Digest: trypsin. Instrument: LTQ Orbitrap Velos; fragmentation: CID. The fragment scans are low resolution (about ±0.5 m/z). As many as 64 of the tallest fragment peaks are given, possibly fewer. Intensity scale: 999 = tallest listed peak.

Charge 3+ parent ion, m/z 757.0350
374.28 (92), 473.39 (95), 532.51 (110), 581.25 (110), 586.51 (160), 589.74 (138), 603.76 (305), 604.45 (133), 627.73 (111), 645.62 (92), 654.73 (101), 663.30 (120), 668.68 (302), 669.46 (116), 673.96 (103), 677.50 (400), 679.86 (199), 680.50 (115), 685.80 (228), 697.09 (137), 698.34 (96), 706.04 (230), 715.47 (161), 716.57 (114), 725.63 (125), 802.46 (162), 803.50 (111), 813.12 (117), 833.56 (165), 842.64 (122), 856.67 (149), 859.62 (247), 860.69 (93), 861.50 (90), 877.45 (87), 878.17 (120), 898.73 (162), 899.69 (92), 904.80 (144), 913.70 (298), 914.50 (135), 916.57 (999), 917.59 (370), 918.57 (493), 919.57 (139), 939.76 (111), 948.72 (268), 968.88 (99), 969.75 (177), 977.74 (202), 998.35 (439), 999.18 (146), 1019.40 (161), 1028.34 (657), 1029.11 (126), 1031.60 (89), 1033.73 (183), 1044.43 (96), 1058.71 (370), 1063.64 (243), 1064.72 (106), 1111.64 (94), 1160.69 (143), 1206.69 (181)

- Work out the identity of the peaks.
    374.28 y4
  473.39 y5 +V
  586.51 y6 +I
  715.47 y7 +E
  802.46 y8 +S
  859.62 y9 +G
  916.57 y10 +G
  1063.64 y11 +F
  532.51 y11^2+
  813.12 y15^2+
  856.67 y16^2+ +S
  913.70 y17^2+ +N
  977.74 y18^2+ +Q
  1028.34 y19^2+ +T
  603.76 b10^2+
  677.50 b11^2+ +F
  706.04 b12^2+ +G
  842.64 b15^2+ +GSE
  948.72 b17^2+ +IV
  998.35 b18^2+ +V
  1033.73 b19^2+ +A
  833.56 b15-18^2+
  860.69 y9 iso1
  917.59 y10 iso1
  1064.72 y11 iso1

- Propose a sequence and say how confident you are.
  DVTQNSFHNYFGGSEIVVAGK
Confidence in the match: firm

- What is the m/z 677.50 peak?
  Assignment for m/z 677.50: b11^2+, i.e. the first 11 residues (DVTQNSFHNYF), charge 2+.

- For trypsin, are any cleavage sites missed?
  Missed cleavages: none.

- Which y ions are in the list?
  y4, y5, y6, y7, y8, y9, y10, y11, y15, y16, y17, y18 and y19.